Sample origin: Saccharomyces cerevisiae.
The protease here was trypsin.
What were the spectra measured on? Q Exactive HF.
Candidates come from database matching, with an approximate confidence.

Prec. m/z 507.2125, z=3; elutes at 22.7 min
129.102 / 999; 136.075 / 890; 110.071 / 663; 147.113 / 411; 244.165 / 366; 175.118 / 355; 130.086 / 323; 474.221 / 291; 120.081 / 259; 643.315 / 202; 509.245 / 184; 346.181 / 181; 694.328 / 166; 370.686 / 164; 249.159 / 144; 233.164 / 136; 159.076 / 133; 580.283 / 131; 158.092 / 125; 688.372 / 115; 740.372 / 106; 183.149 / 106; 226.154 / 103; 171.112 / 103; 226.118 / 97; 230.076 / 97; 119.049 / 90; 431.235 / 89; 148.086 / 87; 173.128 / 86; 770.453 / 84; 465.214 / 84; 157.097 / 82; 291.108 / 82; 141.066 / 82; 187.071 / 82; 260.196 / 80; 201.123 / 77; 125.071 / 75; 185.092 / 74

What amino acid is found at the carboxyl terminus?
Arginine, i.e. R.

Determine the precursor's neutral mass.
The expression (m/z − 1.00728) × 3 evaluates to 1518.616 Da.

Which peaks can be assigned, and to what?
imm Y = 136.075; y1-NH3 = 158.092; y1 = 175.118; b2 = 230.076; y3 = 346.181; y4 = 509.245; y5 = 580.283; y6 = 694.328

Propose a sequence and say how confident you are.
* DNAM[+15.9949]TNYNAYNGR [99%]